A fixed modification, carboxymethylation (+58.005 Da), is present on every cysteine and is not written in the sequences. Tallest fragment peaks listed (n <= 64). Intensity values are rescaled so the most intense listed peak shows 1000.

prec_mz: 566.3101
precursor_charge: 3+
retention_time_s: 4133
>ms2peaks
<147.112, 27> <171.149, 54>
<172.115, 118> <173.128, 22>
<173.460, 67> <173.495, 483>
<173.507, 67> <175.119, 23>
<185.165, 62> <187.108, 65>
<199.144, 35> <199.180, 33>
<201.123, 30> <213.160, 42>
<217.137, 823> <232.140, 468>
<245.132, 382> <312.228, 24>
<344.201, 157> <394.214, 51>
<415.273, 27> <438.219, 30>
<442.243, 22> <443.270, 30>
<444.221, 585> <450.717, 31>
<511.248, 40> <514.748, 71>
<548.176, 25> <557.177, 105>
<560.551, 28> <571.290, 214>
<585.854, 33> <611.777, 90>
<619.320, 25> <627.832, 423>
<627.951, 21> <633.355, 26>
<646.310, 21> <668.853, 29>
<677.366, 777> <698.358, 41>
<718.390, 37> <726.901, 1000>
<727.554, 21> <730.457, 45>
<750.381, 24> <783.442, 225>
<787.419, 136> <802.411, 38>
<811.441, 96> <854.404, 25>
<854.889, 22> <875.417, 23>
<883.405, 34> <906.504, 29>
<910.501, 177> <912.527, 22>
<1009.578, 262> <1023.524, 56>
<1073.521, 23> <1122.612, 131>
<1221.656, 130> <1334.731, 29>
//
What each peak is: 726.901 = y13++ | 217.137 = a2 | 677.366 = y12++ | 444.221 = y4 | 232.140 = y2 | 627.832 = y11++ | 245.132 = b2 | 783.442 = y14++ | 571.290 = y10++ | 344.201 = b3 | 514.748 = y9++ | 185.165 = int LV-CO | 171.149 = int VV-CO | 213.160 = int LV | 718.390 = y13-NH3++ | 199.144 = int VV | 883.405 = y8-NH3 | 450.717 = y8++ | 443.270 = b4 | 668.853 = y12-NH3++ | 415.273 = a4 | 619.320 = y11-NH3++ | 312.228 = int LVV | 175.119 = y1
Sequences that fit:
1. MLVVLLQANRDPDGR (99%)
Intensity explained: 67%

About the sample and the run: Sample source (organism): Sus scrofa. Vocal fold dECM made by NaCl lysis, nuclease and isopropanol washes, then cryomilling. Lysates run as a single stacking gel band, reduced with DTT, alkylated with iodoacetic acid, trypsin digested. Nano-LC C18 3 h gradient, Orbitrap Fusion, HCD top speed. Experimental condition: material: vocal fold; treatment: native (not decellularized). The protein sample was treated with trypsin for digestion. The spectra were recorded on Orbitrap Fusion.